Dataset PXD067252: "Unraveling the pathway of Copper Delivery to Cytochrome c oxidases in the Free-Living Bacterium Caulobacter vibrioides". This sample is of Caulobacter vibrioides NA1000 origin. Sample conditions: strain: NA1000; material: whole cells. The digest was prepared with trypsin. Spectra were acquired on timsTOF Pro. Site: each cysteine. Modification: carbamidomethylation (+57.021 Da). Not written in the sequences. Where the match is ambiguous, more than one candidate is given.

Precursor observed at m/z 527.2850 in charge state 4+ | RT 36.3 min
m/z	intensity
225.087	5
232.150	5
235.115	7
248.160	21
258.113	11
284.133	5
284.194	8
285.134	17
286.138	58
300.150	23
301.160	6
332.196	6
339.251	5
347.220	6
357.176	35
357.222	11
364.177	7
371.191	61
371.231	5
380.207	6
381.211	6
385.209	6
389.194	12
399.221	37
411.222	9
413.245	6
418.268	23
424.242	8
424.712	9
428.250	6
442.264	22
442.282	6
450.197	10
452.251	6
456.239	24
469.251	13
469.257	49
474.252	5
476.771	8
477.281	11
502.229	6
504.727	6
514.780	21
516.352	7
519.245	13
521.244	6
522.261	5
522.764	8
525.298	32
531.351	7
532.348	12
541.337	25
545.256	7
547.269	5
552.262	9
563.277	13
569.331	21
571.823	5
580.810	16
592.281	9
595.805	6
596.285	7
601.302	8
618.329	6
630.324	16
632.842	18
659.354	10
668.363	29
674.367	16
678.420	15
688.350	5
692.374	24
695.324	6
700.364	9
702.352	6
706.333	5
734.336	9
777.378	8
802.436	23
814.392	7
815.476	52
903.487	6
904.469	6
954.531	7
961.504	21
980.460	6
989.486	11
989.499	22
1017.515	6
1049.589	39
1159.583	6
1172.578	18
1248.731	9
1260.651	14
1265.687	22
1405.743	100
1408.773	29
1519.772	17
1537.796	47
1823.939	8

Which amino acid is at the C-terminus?
Lysine, symbol K.

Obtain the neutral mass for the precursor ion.
Mass (neutral) 2105.111 Da, computed as (m/z − 1.00728) × 4.

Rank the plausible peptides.
IAVDAVMAASQPHHFLAVTK
Reliability: confident

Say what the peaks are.
248.16 = y(2); 418.27 = y(4); 531.35 = y(5); 678.42 = y(6); 815.48 = y(7); 476.77 = y(8)++; 1049.59 = y(9); 525.30 = y(9)++; 632.84 = y(11)++; 668.36 = y(12)++; 1537.80 = y(14); 961.50 = y(18)++; 284.19 = b(3); 399.22 = b(4); 569.33 = b(6); 700.36 = b(7); 580.81 = y(10)-NH3++; 659.35 = y(12)-H2O++; 1519.77 = y(14)-H2O; 381.21 = b(4)-H2O; 452.25 = b(5)-H2O; 371.23 = a(4); 541.34 = a(6); 286.14 = int. AVD; 332.20 = int. FLA; 357.18 = int. AVDA; 385.21 = int. VDAV; 469.26 = int. HFLA; 519.25 = int. PHHF

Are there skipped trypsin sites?
It has none.